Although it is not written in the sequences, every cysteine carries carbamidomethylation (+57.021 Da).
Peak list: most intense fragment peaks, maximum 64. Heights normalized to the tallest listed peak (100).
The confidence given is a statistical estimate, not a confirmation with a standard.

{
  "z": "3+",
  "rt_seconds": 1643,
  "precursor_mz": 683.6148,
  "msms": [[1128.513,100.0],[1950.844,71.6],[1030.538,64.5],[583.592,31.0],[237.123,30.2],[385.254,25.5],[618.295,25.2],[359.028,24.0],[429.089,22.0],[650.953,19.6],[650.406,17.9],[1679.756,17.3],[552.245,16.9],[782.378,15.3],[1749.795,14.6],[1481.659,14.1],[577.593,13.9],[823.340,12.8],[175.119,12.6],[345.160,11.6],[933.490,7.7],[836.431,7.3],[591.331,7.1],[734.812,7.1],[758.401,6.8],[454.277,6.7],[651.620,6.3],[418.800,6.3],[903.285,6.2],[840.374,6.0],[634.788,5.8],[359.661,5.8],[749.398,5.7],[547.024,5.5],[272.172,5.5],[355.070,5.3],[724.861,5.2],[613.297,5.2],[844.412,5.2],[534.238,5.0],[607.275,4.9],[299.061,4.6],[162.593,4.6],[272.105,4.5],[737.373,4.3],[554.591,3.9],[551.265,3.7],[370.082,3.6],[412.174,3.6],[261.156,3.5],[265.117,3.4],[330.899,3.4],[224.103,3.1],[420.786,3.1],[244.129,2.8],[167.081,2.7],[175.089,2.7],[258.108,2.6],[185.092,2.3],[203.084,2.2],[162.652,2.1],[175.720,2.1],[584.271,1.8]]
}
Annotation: 167.081 = internal PS-H2O, 175.089 = a2+, 175.119 = y1+, 185.092 = internal PS, 203.084 = b2+, 272.105 = b3-H3PO4+, 345.160 = y5++, 370.082 = b3+, 385.254 = y3+, 412.174 = b8-H3PO4++, 454.277 = y4-H3PO4+, 534.238 = y4-H2O+, 552.245 = y4+, 591.331 = y5-H3PO4+, 607.275 = b6-H3PO4+, 650.953 = parent-H3PO4+++, 749.398 = y7-H3PO4+, 823.340 = b8-H3PO4+, 836.431 = y8-H3PO4+, 840.374 = y15++, 933.490 = y9-H3PO4+, 1030.538 = y10-H3PO4+, 1128.513 = y10+, 1481.659 = y13+, 1679.756 = y15+
Sequence: MAS[+79.9663]PTHSEPPSASHS[+79.9663]PLR [99%]
Chemical formula: C79H127N25O33P2S
Matched intensity: 48%
Residues the ladder does not order: M1-A2, P4-T5, H6-E8, P9-S13, P16-L17

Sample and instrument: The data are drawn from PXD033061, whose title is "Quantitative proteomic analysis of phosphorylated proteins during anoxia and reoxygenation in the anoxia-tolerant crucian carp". Taxon: Carassius carassius. Conditions of this sample: material: brain; extract: phosphopeptides (TiO2 enrichment). The digest was prepared with trypsin. Instrument of acquisition: Q Exactive.